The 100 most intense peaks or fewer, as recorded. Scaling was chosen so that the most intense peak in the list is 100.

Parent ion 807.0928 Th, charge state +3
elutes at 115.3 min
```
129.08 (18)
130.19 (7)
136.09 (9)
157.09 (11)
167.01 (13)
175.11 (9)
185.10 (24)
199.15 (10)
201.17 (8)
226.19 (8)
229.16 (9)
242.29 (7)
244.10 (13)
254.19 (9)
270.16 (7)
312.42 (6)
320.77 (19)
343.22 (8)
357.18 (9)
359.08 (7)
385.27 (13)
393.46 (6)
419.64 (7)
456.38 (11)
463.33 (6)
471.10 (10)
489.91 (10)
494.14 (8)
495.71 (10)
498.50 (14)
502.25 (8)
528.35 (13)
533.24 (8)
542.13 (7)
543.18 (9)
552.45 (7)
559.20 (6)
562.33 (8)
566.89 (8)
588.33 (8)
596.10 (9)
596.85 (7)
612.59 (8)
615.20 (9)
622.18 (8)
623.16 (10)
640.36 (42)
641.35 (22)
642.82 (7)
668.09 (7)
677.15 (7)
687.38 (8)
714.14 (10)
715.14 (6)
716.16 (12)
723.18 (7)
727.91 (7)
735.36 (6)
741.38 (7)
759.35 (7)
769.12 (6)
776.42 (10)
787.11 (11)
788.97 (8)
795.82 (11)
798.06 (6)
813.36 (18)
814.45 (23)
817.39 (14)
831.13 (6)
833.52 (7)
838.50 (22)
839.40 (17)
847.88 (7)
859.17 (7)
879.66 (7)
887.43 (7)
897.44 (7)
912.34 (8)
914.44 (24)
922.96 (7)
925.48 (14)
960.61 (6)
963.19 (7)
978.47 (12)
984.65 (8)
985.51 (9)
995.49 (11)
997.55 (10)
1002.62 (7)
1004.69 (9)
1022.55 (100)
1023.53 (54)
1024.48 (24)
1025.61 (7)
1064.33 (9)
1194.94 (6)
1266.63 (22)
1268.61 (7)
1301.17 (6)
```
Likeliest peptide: RYS[Phospho]LNVVTSPSIPSPTPSAPIR (0.98)
PTMs: phosphorylation on S3
Elemental formula: C104H172N29O35P
Theoretical neutral mass: 2418.2308 Da
Precursor error: +10.6 ppm
Bonds covered: 13 of 21
Protein: GTP-binding protein YPT11 (YPT11, P48559)
Protein positions: 6-27
Taxon: Saccharomyces cerevisiae
Stretches of unproven order: R1-S3, L4-V6, T8-S11, P20-I21
Annotation: 175.11 = y1, 385.27 = y3, 456.38 = y4, 543.18 = y5, 640.36 = y6, 320.77 = y6^2, 741.38 = y7, 838.50 = y8, 925.48 = y9, 463.33 = y9^2, 1022.55 = y10, 244.10 = b3^2, 813.36 = b6, 912.34 = b7, 642.82 = b11^2, 157.09 = y1-H2O, 270.16 = y2-H2O, 502.25 = b4-H3PO4, 814.45 = b7-H3PO4, 995.49 = b8-H2O, 1002.62 = b9-H3PO4, 1266.63 = b11-H2O, 129.08 = a1, 985.51 = a8, 136.09 = imm. Y, 641.35 = y6 isotope, 1023.53 = y10 isotope

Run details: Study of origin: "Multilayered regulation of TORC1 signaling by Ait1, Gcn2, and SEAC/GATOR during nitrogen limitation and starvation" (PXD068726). Sample from Saccharomyces cerevisiae. The proteins were cleaved with trypsin. Spectra from Orbitrap Fusion Lumos. MS2 resolution: low (0.5 m/z tolerance).